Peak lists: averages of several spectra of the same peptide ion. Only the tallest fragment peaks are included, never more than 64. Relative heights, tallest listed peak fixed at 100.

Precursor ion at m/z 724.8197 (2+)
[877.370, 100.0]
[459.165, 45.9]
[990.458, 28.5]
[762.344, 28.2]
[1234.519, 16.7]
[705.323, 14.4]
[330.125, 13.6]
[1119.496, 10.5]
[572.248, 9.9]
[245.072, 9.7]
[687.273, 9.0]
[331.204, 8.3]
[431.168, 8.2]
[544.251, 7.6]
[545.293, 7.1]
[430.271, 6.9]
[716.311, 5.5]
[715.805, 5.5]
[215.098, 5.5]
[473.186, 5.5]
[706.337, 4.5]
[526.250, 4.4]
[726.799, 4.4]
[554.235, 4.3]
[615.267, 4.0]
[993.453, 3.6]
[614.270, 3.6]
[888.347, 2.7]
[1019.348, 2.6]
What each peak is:
- 215.098: b2
- 245.072: int(DE)
- 330.125: b3
- 331.204: y3
- 430.271: y4
- 431.168: a4
- 459.165: b4
- 473.186: int(DEIN(deam))
- 544.251: a5
- 545.293: y5
- 554.235: b5-H2O
- 572.248: b5
- 687.273: b6
- 705.323: y6
- 706.337: y6 M+1
- 715.805: p-H2O++
- 716.311: p-H2O++ M+1
- 762.344: y7
- 877.370: y8
- 990.458: y9
- 1019.348: b9
- 1119.496: y10
- 1234.519: y11
Peptide: DVDEIN(deam)GC(cam)DVGVR
Certainty: confident
Theoretical neutral mass: 1447.6249 Da
Bond coverage: 9 of 12

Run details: The material is from Zea mays. The spectra were recorded with CID fragmentation.